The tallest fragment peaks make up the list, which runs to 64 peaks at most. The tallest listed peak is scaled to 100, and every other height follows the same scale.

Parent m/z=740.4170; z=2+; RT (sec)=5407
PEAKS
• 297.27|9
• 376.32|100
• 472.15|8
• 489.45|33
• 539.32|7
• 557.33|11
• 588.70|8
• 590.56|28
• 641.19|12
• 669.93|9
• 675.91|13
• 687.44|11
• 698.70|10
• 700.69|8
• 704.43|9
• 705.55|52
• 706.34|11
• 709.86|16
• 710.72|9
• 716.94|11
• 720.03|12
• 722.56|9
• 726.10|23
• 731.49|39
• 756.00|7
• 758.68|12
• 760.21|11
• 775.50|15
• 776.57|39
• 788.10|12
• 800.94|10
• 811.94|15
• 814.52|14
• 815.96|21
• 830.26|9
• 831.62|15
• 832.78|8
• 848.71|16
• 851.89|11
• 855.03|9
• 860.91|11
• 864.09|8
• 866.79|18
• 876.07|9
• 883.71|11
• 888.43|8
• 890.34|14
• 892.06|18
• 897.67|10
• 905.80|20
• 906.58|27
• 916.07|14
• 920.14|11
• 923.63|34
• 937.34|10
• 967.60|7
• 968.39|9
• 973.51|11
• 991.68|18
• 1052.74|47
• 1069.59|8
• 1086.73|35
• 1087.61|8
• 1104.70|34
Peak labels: 297.27 = b(3)-H2O | 376.32 = y(1) | 489.45 = y(2) | 539.32 = b(5)-H2O | 557.33 = b(5) | 590.56 = y(3) | 687.44 = b(6)-NH3 | 704.43 = b(6) | 705.55 = y(4) | 731.49 = precursor-H2O 2+ | 775.50 = b(7) | 776.57 = y(5) | 906.58 = y(6)-NH3 | 923.63 = y(6) | 973.51 = b(9)-H2O | 991.68 = b(9) | 1052.74 = y(7) | 1086.73 = b(10)-H2O | 1104.70 = b(10)
Proposed peptide: LNSIEFADTIK[+229.1629]
Confidence in the match: secure
Alternatives: none found
Modifications: a TMT 6/10/11-plex tag on K11; Formula: C64[13C]4H111N14[15N]O21; Calculated mass: 1478.8183 Da; Error: +0.7 ppm; Explained intensity: 52%; Backbone bonds with an ion: 7 of 10; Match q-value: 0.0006; Protein match: Transferrin receptor protein 1 (Tfrc, Q62351); Position in protein: 137-147; Protein's organism: Mus musculus; Observed mass: 1478.819 Da

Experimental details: Material from Mus musculus was analysed. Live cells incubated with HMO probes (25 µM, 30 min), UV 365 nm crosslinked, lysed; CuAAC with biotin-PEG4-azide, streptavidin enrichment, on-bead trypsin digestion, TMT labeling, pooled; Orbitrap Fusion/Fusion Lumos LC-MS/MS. Recorded for this sample: strain: RAW 264.7; material: macrophage cells; extract: streptavidin enrichment of probe-crosslinked proteins. Protease used: trypsin. Fragmented by CID. Low-resolution MS/MS; allow 0.5 m/z on fragment masses.